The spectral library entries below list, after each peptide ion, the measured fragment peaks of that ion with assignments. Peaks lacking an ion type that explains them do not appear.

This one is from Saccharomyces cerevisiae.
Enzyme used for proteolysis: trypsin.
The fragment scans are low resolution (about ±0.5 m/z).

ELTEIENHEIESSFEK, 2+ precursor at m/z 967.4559
(958.49 : 100) "p-18(2+)"
(597.33 : 88) "y5"
(473.26 : 66) "b4"
(326.21 : 40) "b3-18"
(455.25 : 37) "b4-18"
(726.37 : 29) "y6"
(510.29 : 28) "y4"
(731.38 : 27) "y12(2+)"
(215.18 : 23) "a2"
(715.39 : 22) "b6"
(568.34 : 19) "b5-18"
(474.27 : 19) "b4 iso1"
(801.40 : 18) "a7"
(225.17 : 17) "b2-18"
(586.34 : 16) "b5"
(727.37 : 15) "y6 iso1"
(276.20 : 15) "y2"
(423.26 : 14) "y3"
(846.43 : 14) "y14(2+)"
(949.47 : 13) "b8-17"
(839.45 : 12) "y7"
(708.36 : 12) "y6-18"
(1208.63 : 12) "b10"
(511.23 : 12) "y4 iso1"
(243.18 : 11) "b2"
ID confidence: 99%